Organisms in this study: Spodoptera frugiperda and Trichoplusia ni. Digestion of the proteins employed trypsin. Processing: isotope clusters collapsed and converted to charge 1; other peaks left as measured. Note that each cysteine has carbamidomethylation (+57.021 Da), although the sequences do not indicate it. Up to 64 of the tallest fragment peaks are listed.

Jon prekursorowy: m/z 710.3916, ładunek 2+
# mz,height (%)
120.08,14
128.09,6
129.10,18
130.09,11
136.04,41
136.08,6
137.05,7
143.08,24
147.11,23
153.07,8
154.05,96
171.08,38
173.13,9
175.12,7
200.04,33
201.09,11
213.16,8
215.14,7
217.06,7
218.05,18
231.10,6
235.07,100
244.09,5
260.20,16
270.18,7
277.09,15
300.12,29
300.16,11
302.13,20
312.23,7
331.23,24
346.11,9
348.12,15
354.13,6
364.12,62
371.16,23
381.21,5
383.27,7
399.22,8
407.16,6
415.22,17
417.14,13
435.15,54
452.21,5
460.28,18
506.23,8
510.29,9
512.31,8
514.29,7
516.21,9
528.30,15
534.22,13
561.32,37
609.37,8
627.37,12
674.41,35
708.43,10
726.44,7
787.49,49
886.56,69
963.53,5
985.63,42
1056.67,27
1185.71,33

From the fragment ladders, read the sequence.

With m/z 710.3916 and charge 2+, the precursor has a neutral mass of 1418.769 Da.

y series, read from the C-terminus, starting from water plus a proton (19.018):
y1 147.11: +128.09 = K
y2 260.20: +113.09 = L/I
y3 331.23: +71.03 = A
y4 460.28: +129.05 = E
y5 561.32: +101.04 = T
y6 674.41: +113.09 = L/I
y7 787.49: +113.08 = L/I
y8 886.56: +99.07 = V
y9 985.63: +99.07 = V
y10 1056.67: +71.04 = A
y11 1185.71: +129.04 = E
Delta mass, final y ion to intact peptide (MH+): 234.07 = a gap (could be M(+15.99) + S, in either order)

b ladder from the N-terminus, baseline proton = 1.007:
b2 235.07: +234.06 = a gap (could be M(+15.99) + S, in either order)
b3 364.12: +129.05 = E
b4 435.15: +71.03 = A
b5 534.22: +99.07 = V

What the steps support is {234.06}EAVVLLTEALK; they leave the rest open. L is written for L/I.

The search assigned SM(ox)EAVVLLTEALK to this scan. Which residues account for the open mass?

234.06 Da is SM(ox), whose residues add up to 234.067.
Whole peptide: calculated 1418.769 Da, measured 1418.769.

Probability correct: 99%
Fragment assignments: b2 (235.07); y8 (886.56); b3 (364.12); b4 (435.15); y7 (787.49); y9 (985.63); b2-CH4SO (171.08); y5 (561.32); y6 (674.41); y11 (1185.71); b3-CH4SO (300.12); y10 (1056.67); y3 (331.23); y1 (147.11); b4-CH4SO (371.16); internal TEA (302.13); y4 (460.28); y1-H2O (129.10); internal LTEA (415.22); y2 (260.20); internal M(ox)EA (348.12); internal M(ox)E (277.09); b5 (534.22); b4-H2O (417.14); y1-NH3 (130.09); internal EAV (300.16); internal EA (201.09); b3-H2O (346.11); b5-H2O (516.21); a5 (506.23); internal VL (213.16); internal EAVV (399.22); internal AVV (270.18); internal VVL (312.23); internal AVVL (383.27); b2-H2O (217.06); internal LT (215.14); internal TE (231.10); a4 (407.16)